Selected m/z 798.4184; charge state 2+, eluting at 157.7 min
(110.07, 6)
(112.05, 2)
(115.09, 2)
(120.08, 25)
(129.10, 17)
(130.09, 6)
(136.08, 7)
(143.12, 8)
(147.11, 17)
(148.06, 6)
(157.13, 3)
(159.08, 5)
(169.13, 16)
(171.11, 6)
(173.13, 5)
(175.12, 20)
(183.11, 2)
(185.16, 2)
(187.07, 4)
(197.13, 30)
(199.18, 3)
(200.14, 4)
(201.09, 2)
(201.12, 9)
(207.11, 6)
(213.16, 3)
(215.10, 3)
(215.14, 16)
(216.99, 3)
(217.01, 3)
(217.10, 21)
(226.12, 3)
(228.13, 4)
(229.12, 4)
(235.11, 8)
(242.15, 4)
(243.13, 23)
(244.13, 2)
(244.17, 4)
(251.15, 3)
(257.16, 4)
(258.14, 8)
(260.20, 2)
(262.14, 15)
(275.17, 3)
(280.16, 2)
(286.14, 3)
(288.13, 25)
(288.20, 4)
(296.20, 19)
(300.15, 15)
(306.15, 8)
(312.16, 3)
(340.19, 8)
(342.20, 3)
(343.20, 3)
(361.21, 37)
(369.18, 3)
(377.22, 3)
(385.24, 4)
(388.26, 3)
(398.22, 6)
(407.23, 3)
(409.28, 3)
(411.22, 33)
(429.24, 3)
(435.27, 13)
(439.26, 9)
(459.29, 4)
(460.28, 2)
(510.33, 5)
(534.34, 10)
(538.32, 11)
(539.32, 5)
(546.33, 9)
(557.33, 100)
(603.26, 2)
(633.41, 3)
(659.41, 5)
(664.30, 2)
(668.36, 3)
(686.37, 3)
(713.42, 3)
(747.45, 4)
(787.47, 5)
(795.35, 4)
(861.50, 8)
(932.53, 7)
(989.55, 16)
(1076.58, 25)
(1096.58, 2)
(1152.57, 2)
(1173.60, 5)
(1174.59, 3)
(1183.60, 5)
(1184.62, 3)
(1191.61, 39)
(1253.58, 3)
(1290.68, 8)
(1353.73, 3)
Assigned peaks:
- 1191.61: y11
- 1076.58: y10
- 120.08: imm F
- 288.13: b3-H2O
- 217.10: b2-H2O
- 175.12: y1
- 989.55: y9
- 435.27: y3
- 534.34: y4
- 258.14: internal SAV
- 861.50: y7
- 235.11: b2
- 1290.68: y12
- 306.15: b3
- 932.53: y8
- 207.11: a2
- 1173.60: y11-H2O
- 747.45: y6
- 459.29: internal VVFI
- 288.20: y2
- 633.41: y5
- 1174.59: y11-NH3
- 286.14: internal AVD
- 664.30: b7
Sequence: FSAVDSGANNVVFIR
Match confidence: 90%
PTMs: none | Monoisotopic mass: 1594.8104 Da | Mass error: +7.4 ppm | Share of listed intensity explained: 31% | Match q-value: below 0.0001 | Source protein: THUMP domain-containing protein 1 (thumpd1, A0A0R4IIV9) | Organism: Danio rerio

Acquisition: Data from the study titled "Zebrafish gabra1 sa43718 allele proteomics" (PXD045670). The sample was prepared from Danio rerio. Sample conditions: material: whole brain homogenate. Digestion protease: trypsin. Measured on Q Exactive.